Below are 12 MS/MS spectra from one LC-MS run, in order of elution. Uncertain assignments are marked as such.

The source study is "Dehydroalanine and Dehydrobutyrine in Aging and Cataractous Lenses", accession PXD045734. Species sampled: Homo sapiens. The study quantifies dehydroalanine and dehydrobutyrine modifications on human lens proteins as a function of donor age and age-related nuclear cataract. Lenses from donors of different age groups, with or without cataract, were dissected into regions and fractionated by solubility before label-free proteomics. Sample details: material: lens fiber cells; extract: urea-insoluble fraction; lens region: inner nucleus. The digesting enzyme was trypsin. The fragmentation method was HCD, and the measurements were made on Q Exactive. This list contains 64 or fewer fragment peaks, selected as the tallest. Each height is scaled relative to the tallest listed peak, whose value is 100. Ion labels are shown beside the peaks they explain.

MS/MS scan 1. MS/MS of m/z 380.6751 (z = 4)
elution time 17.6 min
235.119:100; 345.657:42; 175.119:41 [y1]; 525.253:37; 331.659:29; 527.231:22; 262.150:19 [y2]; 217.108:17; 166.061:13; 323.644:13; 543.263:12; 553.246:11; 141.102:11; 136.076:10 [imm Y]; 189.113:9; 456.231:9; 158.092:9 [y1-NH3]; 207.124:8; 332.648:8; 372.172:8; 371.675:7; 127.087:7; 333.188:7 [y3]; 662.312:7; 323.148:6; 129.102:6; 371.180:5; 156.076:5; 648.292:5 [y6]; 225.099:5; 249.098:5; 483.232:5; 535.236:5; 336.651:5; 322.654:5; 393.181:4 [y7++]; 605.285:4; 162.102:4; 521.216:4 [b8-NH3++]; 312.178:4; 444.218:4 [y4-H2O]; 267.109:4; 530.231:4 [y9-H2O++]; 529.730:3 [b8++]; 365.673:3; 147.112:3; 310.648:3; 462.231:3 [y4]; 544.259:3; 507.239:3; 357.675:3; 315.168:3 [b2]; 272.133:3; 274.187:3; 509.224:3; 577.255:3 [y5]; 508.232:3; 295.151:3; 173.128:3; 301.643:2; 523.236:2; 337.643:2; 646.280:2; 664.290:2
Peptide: (cam)-KEQYEHADEASR (confidence 0.30); or KE(cam)QYEHADEASR (confidence 0.30); or K(cam)EQYEHADEASR (confidence 0.10); or something unlisted (confidence 0.30)
The site of the modification is ambiguous.

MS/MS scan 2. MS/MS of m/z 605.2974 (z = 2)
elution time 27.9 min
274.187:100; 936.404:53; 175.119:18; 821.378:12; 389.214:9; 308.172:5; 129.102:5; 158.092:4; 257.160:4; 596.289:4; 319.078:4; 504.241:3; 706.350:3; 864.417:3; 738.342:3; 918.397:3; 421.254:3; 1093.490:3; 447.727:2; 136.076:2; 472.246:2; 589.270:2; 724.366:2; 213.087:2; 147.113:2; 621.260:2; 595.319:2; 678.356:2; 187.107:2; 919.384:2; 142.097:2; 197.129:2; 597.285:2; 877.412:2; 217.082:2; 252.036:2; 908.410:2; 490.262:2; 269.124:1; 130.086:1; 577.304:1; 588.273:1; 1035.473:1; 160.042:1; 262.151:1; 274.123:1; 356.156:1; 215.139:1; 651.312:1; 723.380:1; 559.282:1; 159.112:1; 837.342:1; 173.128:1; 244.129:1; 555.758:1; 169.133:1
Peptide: unidentified

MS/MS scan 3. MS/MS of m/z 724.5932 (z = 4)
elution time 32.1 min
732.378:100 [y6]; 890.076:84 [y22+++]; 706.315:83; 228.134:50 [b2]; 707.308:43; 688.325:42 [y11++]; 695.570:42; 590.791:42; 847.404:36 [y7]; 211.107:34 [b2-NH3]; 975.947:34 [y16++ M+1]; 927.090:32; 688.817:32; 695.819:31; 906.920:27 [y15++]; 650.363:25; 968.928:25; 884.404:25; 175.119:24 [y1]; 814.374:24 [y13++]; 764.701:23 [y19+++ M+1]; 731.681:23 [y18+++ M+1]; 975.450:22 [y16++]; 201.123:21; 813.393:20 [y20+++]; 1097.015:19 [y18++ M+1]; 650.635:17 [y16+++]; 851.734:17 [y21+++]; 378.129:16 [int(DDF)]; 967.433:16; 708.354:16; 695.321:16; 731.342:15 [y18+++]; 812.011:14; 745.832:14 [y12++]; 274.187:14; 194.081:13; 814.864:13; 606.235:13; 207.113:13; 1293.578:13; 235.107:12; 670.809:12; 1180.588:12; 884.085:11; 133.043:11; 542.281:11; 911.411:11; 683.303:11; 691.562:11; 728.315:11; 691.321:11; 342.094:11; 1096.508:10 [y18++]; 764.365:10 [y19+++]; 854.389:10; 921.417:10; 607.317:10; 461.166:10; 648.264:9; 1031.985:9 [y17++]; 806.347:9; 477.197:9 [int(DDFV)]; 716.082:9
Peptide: VQDDFVEIHGKHN(deam)ERQDDHGYISR (confidence 0.80); or VQDDFVEIHGKHNERQ(deam)DDHGYISR (confidence 0.15)
The site of the modification is ambiguous.
Organism: Homo sapiens

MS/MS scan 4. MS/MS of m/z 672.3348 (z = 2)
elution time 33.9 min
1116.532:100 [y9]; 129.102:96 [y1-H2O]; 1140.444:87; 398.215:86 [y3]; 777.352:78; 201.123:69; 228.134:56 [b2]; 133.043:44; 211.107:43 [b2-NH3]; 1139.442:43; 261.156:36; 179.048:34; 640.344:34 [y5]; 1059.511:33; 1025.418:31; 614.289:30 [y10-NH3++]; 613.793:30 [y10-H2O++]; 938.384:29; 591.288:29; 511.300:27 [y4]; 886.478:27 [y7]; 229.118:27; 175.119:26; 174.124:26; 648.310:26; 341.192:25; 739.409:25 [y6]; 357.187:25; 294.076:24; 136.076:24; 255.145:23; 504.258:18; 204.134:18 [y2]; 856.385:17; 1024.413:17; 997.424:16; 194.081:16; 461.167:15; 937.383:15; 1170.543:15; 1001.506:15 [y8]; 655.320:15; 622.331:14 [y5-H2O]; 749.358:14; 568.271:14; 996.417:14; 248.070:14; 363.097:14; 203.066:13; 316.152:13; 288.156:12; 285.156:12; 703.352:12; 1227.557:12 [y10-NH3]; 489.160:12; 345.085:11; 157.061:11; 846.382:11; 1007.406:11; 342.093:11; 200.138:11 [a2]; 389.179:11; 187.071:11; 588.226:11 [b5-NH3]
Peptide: VQDDFVEIH(cam)GK (confidence 0.55); or VQDDFVEIHGK(cam) (confidence 0.15); or something unlisted (confidence 0.30)
The site of the modification is ambiguous.

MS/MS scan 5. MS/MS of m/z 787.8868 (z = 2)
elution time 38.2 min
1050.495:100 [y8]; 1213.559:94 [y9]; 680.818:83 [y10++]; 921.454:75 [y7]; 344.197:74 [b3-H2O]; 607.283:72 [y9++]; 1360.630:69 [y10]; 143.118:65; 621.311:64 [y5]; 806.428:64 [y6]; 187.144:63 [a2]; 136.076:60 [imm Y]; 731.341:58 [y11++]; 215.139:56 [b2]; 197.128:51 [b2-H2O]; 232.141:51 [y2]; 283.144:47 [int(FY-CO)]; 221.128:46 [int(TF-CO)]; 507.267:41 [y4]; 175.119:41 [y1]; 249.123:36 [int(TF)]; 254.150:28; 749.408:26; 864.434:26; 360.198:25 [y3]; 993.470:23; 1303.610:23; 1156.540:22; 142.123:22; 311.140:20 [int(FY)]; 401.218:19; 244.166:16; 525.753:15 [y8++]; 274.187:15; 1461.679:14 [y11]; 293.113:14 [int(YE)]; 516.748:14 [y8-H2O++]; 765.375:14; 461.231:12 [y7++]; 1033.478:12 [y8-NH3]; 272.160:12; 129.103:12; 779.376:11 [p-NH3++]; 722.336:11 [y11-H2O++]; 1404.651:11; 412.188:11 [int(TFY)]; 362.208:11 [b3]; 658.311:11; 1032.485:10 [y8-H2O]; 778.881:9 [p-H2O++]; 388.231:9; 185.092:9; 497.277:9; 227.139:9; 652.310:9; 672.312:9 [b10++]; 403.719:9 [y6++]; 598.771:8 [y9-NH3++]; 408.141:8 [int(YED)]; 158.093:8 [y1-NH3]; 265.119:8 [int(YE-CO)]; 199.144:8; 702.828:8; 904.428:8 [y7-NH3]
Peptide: ITFYEDK(cam)NFQGR (confidence 0.70); or something unlisted (confidence 0.30)

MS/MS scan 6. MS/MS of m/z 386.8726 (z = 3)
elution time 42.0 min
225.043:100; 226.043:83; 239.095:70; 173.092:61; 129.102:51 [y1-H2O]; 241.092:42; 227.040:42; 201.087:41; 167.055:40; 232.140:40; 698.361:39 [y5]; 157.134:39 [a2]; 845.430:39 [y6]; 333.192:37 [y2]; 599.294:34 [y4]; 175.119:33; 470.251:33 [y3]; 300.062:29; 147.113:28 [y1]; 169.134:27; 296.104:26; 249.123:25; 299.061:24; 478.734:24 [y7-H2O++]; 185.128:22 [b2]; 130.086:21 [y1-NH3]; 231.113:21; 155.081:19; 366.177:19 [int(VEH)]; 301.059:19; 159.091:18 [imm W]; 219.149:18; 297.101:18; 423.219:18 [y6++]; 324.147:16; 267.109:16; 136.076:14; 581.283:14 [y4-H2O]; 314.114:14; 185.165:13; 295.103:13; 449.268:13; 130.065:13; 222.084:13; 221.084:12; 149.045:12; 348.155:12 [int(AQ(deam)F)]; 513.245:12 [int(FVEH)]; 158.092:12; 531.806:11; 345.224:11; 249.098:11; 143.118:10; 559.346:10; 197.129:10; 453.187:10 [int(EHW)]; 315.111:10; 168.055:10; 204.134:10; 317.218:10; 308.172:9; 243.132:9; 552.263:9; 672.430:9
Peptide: LAQ(deam)FVEHWK (confidence 0.85); or LAQFVEHWK as its M+1 isotope (confidence 0.15)
The 1 Da shift has two readings: isotope or deamidation.
Modifications: deamidation on Q3
Intensity explained: 30%
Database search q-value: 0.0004
Organism: Homo sapiens

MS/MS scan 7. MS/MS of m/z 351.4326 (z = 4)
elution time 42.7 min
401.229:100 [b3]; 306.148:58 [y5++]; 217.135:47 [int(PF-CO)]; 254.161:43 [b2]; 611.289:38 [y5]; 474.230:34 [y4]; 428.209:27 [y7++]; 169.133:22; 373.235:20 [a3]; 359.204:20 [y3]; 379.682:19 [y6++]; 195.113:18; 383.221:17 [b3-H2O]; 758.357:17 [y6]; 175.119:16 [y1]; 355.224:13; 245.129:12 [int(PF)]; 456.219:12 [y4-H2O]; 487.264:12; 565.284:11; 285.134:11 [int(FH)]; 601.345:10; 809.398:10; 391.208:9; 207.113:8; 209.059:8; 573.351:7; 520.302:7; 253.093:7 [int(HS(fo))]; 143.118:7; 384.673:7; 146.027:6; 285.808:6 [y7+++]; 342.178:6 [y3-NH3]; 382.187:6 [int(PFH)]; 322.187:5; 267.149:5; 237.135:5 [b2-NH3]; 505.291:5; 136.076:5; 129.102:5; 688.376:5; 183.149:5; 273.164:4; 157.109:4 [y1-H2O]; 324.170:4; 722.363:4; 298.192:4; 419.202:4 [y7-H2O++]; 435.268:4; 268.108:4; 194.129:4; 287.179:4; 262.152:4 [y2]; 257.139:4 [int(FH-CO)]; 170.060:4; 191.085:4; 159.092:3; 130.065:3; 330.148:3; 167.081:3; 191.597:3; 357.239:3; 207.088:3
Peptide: RPFFPFHS(fo)PSR (confidence 0.90)
Modifications: formylation on S8
Intensity explained: 68%
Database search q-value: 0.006
Organism: Homo sapiens

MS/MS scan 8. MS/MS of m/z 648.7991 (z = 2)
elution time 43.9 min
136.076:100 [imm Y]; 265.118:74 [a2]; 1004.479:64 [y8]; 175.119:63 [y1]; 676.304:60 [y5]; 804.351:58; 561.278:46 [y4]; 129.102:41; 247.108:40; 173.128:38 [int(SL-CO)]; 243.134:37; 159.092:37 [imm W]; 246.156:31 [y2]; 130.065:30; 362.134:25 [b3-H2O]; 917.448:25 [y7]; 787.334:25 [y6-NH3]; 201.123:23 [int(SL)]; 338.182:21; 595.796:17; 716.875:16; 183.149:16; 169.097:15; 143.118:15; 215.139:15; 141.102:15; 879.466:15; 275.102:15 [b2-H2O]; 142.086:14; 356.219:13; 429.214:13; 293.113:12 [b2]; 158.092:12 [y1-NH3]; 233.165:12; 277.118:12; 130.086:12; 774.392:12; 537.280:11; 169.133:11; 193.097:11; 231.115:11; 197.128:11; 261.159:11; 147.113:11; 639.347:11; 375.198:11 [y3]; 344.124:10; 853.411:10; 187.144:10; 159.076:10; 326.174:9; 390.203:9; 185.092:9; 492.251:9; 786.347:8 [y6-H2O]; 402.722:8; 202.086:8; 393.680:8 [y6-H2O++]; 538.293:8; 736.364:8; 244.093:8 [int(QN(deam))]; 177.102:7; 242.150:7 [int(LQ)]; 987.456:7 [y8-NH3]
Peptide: Q(deam)YSLQN(deam)WEAR (confidence 0.98)
Modifications: deamidation on Q1 and deamidation on N6
Intensity explained: 52%
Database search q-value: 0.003
Organism: Homo sapiens

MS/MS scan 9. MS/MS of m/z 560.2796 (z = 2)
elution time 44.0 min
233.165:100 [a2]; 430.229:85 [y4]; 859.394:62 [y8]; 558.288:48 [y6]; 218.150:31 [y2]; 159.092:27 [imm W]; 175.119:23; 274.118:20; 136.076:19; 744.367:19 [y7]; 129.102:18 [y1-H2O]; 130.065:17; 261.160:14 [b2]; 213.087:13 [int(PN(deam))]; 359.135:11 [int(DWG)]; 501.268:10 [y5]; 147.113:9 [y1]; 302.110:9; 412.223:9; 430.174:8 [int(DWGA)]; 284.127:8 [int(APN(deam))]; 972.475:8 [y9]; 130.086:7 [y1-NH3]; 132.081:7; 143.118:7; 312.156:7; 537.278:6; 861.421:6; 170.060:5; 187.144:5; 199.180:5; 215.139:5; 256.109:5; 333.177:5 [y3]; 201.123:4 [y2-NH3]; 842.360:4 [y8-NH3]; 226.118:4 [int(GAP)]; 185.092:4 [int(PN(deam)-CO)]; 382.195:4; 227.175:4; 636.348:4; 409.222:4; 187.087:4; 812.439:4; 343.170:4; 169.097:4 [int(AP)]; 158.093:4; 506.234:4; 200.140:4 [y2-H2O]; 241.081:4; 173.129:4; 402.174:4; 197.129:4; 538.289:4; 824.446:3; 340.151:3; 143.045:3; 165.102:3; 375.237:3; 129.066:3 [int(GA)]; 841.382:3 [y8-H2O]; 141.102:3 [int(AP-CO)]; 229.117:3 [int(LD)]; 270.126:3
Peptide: FLDWGAPN(deam)AK (confidence 0.99)
Modifications: deamidation on N8
Intensity explained: 70%
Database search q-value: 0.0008
Organism: Homo sapiens

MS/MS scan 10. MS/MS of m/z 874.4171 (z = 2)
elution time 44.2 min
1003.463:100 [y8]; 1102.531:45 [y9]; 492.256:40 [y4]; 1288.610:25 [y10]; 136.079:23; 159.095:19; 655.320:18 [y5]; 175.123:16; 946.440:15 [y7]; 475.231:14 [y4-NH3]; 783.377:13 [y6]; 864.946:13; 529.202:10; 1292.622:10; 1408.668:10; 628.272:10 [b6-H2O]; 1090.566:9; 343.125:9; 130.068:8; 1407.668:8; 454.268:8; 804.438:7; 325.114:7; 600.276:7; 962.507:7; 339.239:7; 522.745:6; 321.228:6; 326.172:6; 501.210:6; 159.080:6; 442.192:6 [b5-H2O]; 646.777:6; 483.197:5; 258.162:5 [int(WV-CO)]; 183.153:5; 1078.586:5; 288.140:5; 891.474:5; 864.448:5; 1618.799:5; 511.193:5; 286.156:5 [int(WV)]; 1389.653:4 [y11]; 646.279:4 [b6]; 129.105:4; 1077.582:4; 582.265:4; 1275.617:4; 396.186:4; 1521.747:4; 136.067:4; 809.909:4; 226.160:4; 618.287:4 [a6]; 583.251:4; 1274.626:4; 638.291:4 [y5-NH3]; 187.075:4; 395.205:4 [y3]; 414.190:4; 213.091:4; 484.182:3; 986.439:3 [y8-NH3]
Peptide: VS(fo)SGTWVGYQYPGYR (confidence 0.40); or VSS(fo)GTWVGYQYPGYR (confidence 0.40); or something unlisted (confidence 0.20)
The site of the modification is ambiguous.
Organism: Homo sapiens

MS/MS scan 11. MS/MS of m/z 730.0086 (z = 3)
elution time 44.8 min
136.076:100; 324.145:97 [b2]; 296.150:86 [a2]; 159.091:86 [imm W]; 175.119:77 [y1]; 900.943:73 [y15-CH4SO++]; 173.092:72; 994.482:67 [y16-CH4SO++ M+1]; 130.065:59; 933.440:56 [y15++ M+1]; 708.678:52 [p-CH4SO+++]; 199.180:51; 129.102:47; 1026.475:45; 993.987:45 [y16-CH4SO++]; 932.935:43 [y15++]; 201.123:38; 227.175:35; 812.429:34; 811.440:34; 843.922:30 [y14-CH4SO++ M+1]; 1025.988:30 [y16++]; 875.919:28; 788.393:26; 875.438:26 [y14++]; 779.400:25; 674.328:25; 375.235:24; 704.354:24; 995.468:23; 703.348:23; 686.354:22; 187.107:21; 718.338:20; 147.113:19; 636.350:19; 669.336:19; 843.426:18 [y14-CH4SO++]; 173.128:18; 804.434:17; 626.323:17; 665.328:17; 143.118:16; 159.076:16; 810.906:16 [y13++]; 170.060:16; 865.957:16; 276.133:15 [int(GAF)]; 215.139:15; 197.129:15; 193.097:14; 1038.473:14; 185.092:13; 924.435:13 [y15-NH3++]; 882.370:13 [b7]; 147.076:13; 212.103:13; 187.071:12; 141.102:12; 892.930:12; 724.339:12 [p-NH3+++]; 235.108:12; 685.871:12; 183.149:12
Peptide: HWN(deam)EWGAFQPQM(ox)QSLRR (confidence 0.35); or HWN(deam)EWGAFQP(ox)QMQSLRR (confidence 0.05); or HWN(deam)EW(ox)GAFQPQMQSLRR (confidence 0.05); or something unlisted (confidence 0.55)
The site of the modification is ambiguous.

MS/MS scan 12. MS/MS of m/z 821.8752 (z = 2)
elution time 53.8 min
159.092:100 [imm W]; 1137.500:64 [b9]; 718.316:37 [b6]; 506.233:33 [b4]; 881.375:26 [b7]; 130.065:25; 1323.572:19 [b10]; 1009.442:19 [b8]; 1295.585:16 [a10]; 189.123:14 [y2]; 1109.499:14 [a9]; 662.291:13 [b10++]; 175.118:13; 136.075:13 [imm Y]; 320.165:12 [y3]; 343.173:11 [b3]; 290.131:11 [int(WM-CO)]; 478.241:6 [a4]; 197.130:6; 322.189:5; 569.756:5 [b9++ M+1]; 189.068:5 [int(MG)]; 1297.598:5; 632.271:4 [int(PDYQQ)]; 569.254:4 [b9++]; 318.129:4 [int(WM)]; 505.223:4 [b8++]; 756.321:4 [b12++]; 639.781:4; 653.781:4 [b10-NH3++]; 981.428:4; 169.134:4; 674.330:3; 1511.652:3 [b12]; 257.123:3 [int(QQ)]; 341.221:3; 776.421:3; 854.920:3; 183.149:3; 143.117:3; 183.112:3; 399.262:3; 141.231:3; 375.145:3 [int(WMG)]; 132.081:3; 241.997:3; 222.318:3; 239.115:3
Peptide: RGEYPDYQQWMGL (confidence 0.99)
Modifications: none
Intensity explained: 81%
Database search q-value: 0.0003
Termini: one end was not made by the enzyme